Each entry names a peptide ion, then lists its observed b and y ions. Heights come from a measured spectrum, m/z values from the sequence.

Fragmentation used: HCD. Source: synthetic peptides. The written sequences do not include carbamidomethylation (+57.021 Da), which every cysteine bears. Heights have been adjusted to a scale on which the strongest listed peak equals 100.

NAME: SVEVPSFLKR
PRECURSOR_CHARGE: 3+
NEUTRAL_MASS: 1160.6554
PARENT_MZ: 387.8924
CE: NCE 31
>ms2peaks
175.119:16 y1
187.108:16 b2
282.187:3 y4++
303.214:6 y2
316.150:3 b3
325.703:8 y5++
374.229:100 y6++
416.298:11 y3
423.763:3 y7++
488.285:1 y8++
563.366:28 y4
650.398:59 y5
747.451:88 y6
846.520:1 y7

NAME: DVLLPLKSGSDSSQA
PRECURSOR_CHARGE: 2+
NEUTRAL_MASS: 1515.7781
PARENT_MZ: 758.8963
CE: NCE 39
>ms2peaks
215.103:100 b2
218.114:5 y2
305.146:1 y3
328.187:48 b3
390.255:2 b7++
441.271:2 b4
651.258:1 y7
738.290:1 y8
866.385:6 y9
866.535:1 b8
979.469:1 y10
1076.522:13 y11
1125.615:1 b11
1189.606:1 y12

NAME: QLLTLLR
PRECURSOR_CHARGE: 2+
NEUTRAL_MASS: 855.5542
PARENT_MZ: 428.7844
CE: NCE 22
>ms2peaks
175.119:15 y1
242.150:20 b2
251.671:5 y4++
288.203:34 y2
308.213:29 y5++
355.234:7 b3
364.755:1 y6++
401.287:57 y3
456.282:1 b4
502.335:100 y4
615.419:91 y5
728.503:8 y6

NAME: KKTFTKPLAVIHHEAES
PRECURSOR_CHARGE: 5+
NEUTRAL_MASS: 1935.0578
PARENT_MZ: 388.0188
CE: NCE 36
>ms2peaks
106.050:88 y1
129.102:100 b2++
235.092:1 y2
257.197:11 b2
358.245:4 b3
367.732:5 b6++
416.258:2 b7++
455.619:2 b12+++
472.800:3 b8++
501.305:7 b13+++
505.313:3 b4
508.319:10 b9++
544.319:6 b14+++
557.853:8 b10++
567.998:1 b15+++
606.361:9 b5
614.395:5 b11++
682.924:20 b12++
734.456:7 b6
1227.782:2 b11

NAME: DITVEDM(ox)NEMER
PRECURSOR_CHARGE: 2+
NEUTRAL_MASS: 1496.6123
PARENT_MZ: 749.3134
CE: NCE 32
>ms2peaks
175.119:30 y1
229.118:72 b2
304.162:12 y2
330.166:61 b3
429.234:3 b4
435.202:22 y3
535.200:3 y8++
564.245:9 y4
584.734:4 y9++
678.288:20 y5
825.323:20 y6
934.382:4 b8
940.350:45 y7
1069.392:100 y8
1168.461:31 y9
1269.509:25 y10

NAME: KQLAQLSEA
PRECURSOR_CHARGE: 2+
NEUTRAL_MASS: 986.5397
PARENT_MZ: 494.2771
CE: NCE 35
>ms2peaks
219.098:28 y2
221.145:4 b4++
257.161:16 b2
285.174:36 b5++
306.130:29 y3
341.716:5 b6++
370.245:50 b3
385.232:17 b7++
419.214:8 y4
441.282:46 b4
449.753:2 b8++
547.272:2 y5
569.341:100 b5
618.309:1 y6
682.425:49 b6
769.457:24 b7
898.499:8 b8

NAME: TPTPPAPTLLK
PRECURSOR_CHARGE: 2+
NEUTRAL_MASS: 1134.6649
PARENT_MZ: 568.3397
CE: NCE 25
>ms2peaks
147.113:11 y1
199.108:46 b2
260.197:7 y2
300.155:32 b3
370.239:7 y7++
373.281:2 y3
397.208:2 b4
418.766:84 y8++
469.289:47 y9++
517.816:15 y10++
565.298:2 b6
571.381:9 y5
642.419:4 y6
739.471:41 y7
763.398:2 b8
836.524:100 y8
876.483:7 b9
937.572:24 y9
989.567:6 b10
1034.625:1 y10

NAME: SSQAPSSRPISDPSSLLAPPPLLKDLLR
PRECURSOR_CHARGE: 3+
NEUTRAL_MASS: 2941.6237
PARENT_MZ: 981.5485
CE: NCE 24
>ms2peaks
175.071:1 b2
175.119:1 y1
303.130:3 b3
374.167:8 b4
401.287:3 y3
471.220:1 b5
484.319:2 y8++
516.314:1 y4
532.845:5 y9++
581.371:100 y10++
607.294:1 b12++
616.890:14 y11++
644.409:1 y5
655.820:1 b13++
673.432:3 y12++
699.336:2 b14++
729.974:2 y13++
742.852:7 b15++
799.394:21 b16++
801.385:2 b8
855.936:29 b17++
865.532:10 y16++
891.455:46 b18++
939.981:3 b19++
966.562:1 y18++
967.630:2 y8
1011.522:2 b10
1064.683:8 y9
1098.554:1 b11
1161.735:70 y10
1213.581:8 b12
1232.772:13 y11
1271.679:1 b25++
1285.239:2 y24++
1345.857:4 y12
1384.763:1 b27++
1384.787:1 y26++
1397.666:1 b14
1458.941:1 y13
1484.698:1 b15
1597.782:1 b16
1710.866:2 b17
1781.903:10 b18

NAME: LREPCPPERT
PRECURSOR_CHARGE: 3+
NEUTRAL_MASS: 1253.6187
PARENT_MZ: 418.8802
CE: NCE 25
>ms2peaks
120.066:1 y1
200.121:1 b3++
248.648:6 b4++
251.635:1 y4++
270.192:3 b2
276.167:2 y2
300.161:45 y5++
328.663:10 b5++
377.189:2 b6++
380.176:1 y6++
399.235:14 b3
405.209:3 y3
425.716:1 b7++
428.703:1 y7++
490.237:3 b8++
496.288:16 b4
502.262:57 y4
568.287:1 b9++
571.275:3 y9++
599.315:100 y5
656.318:36 b5
759.345:1 y6

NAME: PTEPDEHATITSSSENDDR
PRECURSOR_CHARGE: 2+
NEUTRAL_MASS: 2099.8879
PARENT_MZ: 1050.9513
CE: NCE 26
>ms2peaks
175.119:21 y1
290.146:30 y2
328.150:11 b3
540.230:24 b5
669.273:15 b6
806.332:16 b7
822.322:5 y7
877.369:20 b8
887.380:100 y16++
909.354:13 y8
951.901:21 y17++
978.416:7 b9
1002.425:12 y18++
1010.402:35 y9
1091.500:22 b10
1123.486:11 y10
1192.548:5 b11
1224.534:18 y11
1295.571:16 y12
1432.630:13 y13
1561.672:4 y14
1811.757:5 b17

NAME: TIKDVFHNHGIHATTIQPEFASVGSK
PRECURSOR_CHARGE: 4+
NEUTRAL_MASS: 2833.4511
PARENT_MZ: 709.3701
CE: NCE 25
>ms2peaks
147.113:2 y1
215.139:4 b2
291.166:3 y3
461.237:58 y9++
467.246:2 b12+++
477.267:6 y5
490.925:2 b13+++
524.607:2 b14+++
524.939:3 y15+++
525.267:3 y10++
546.783:1 b9++
548.304:7 y6
558.290:11 b15+++
595.985:12 b16+++
632.333:2 y12++
638.671:78 b17+++
695.372:20 y7
700.365:8 b12++
714.036:5 b19+++
735.884:3 b13++
786.408:8 b14++
786.904:6 y15++
824.415:5 y8
831.415:2 y23+++
836.931:14 b15++
871.957:2 y17++
874.114:3 y24+++
893.473:27 b16++
921.468:100 y9
957.503:42 b17++
1049.526:10 y10
1070.550:4 b19++
1149.580:2 b10
1263.658:2 y12